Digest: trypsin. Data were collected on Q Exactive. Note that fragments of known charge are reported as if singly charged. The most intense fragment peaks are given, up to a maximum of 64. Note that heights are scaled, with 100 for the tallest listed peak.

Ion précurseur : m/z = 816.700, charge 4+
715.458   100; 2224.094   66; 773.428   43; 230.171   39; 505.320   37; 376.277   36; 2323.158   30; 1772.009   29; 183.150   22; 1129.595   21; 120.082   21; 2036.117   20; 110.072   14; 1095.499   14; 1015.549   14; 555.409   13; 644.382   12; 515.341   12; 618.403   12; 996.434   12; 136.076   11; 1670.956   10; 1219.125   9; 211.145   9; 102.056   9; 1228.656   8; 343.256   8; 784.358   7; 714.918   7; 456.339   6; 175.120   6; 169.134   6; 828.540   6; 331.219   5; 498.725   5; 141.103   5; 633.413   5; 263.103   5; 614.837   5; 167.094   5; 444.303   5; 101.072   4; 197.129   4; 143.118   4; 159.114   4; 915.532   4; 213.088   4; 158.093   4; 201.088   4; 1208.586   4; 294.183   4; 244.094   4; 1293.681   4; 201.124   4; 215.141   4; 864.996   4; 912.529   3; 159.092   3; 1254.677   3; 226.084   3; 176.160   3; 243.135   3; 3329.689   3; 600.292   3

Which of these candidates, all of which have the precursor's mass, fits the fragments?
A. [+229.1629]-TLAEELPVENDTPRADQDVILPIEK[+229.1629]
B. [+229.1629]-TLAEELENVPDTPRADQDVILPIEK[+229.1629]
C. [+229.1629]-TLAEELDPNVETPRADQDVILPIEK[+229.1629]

B
A count of matched b and y ions gives 13 for A, 17 for B and 13 for C.

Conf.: 99%
Marked peaks: y(4) = 715.458, b(18) = 2224.094, b(5) = 773.428, intact tag = 230.171, y(2) = 505.320, y(1) = 376.277, b(19) = 2323.158, int LP-CO = 183.150, b(8) = 1129.595, y(16) = 2036.117, b(7) = 1015.549, b(4) = 644.382, b(3) = 515.341, y(3) = 618.403, int LP = 211.145, immonium E = 102.056, b(9) = 1228.656, int VP-CO = 169.134, y(5) = 828.540, b(1) = 331.219, b(2) = 444.303, immonium Q = 101.072, int VP = 197.129, int PD = 213.088, int AE = 201.088, int EN = 244.094, int EL-CO = 215.141, y(14)²⁺ = 912.529, int EN-H2O = 226.084, int EL = 243.135